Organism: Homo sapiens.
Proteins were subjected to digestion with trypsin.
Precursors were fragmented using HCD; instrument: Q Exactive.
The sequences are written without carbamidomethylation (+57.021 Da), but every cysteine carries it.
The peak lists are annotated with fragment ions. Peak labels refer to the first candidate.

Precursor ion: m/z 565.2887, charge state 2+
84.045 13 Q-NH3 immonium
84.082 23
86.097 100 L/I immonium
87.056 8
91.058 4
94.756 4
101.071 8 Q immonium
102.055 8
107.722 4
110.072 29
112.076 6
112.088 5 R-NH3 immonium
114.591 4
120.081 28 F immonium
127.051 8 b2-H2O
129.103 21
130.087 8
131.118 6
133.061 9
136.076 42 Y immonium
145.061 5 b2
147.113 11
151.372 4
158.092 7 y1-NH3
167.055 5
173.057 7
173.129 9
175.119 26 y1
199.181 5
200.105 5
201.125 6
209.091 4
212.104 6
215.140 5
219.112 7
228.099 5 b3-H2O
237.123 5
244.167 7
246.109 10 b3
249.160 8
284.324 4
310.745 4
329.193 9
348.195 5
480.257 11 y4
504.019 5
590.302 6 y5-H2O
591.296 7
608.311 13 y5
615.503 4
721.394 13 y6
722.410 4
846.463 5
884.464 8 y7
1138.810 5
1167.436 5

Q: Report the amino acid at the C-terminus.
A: R, arginine.

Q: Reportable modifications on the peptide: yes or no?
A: No modifications to list.

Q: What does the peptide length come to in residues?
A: Residues: 10.

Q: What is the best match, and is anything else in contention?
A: SGTYLQGTFR
Match confidence: 0.99